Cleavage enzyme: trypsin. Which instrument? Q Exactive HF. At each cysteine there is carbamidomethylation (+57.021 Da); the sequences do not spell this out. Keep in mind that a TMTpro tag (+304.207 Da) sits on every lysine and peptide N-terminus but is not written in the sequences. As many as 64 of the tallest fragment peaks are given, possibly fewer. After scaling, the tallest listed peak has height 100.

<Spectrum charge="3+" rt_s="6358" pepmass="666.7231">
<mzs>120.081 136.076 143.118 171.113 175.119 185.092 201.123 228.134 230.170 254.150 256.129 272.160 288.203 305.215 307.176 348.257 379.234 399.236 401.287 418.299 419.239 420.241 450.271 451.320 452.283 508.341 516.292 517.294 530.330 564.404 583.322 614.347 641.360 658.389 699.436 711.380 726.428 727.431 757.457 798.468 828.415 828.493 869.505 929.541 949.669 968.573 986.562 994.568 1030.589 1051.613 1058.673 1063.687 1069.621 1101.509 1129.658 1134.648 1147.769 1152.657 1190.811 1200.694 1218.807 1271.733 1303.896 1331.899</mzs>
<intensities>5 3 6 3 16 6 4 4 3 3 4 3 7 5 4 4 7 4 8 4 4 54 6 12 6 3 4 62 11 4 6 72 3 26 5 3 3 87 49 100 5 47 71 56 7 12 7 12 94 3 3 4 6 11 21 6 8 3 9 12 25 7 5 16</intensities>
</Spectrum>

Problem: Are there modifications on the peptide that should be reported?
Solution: The answer is no.

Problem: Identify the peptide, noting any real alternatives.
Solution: DPPLAAVTTAVQELLR [near certain, 99%]

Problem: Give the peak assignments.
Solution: {"b5": 798.468, "y9": 1030.589, "b4": 727.431, "b3": 614.347, "b6": 869.505, "b2": 517.294, "y8": 929.541, "b1": 420.241, "y6": 757.457, "y7": 828.493, "y5": 658.389, "y10": 1129.658, "y1": 175.119, "b7": 968.573, "y11": 1200.694, "y4": 530.330, "y3": 401.287, "y12": 1271.733, "y6++": 379.234, "y2": 288.203, "int(PLAAV)": 452.283, "int(AV-CO)": 143.118, "int(PPLAA)": 450.271, "b8": 1069.621, "intact tag": 305.215, "a4": 699.436, "int(VT)": 201.123, "int(VQ)": 228.134, "int(AV)": 171.113, "b8-H2O": 1051.613, "int(AVT-H2O)": 254.150, "int(AVT)": 272.160, "y5-NH3": 641.360, "b9-H2O": 1152.657}

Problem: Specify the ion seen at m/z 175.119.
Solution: The peak at m/z 175.119 comes from y1, that is, the last residue (R), charge 1+.

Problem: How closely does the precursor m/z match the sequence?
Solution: Using the theoretical m/z of 666.7233, one obtains an error of -0.4 ppm.

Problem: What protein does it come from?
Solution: SKI2 subunit of superkiller complex (Skic2, A0ABK0KVJ4), residues 953 to 968 (not unique: other genes encoding it, 1).

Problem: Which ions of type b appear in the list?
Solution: b1, b2, b3, b4, b5, b6, b7 and b8.